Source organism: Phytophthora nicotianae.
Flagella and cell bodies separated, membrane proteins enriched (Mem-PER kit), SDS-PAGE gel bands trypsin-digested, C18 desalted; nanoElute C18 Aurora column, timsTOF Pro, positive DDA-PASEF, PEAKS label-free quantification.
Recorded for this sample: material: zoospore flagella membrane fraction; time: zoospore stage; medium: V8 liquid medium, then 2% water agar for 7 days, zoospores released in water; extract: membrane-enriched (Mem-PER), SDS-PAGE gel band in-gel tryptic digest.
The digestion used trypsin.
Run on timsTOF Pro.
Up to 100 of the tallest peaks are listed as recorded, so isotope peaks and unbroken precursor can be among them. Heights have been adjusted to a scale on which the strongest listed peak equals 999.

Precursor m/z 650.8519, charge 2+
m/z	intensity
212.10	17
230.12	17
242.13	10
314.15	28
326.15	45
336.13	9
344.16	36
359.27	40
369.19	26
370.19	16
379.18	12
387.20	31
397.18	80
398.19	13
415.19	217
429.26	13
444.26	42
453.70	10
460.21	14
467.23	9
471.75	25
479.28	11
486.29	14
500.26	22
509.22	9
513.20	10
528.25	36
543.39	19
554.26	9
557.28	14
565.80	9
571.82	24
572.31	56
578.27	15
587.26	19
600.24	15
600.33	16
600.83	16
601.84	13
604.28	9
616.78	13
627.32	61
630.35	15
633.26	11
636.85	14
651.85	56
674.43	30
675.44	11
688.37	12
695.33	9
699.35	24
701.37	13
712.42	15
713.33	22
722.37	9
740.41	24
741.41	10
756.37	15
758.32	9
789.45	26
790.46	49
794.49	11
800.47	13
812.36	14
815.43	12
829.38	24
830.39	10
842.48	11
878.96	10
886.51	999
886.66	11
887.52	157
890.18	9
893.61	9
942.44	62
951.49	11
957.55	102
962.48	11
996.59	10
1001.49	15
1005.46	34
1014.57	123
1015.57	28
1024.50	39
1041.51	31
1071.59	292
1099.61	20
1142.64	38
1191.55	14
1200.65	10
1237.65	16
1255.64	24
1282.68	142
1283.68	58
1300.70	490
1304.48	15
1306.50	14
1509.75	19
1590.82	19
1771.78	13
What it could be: {"TGAGGAPDMAIVIK": "99%"}
Error: +2.7 ppm
Bonds covered: 11 of 13
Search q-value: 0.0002
Stretches of unproven order: A10-I11, I13-K14
Assigned peaks: b3-H2O 212.10, b3 230.12, b5-H2O 326.15, b5 344.16, y3 359.27, a6 387.20, b6-H2O 397.18, b6-H2O isotope 398.19, b6 415.19, y9++ 479.28, internal-PDMAI 528.25, y5 543.39, y12++ 571.82, y13++ 600.33, y13++ isotope 600.83, internal-PDMAIV 627.32, y6 674.43, y6 isotope 675.44, b9 758.32, y7 789.45, y8 886.51, y8 isotope 887.52, b11 942.44, y9 957.55, y10 1014.57, y10 isotope 1015.57, b12 1041.51, y11 1071.59, y12 1142.64, prec 1300.70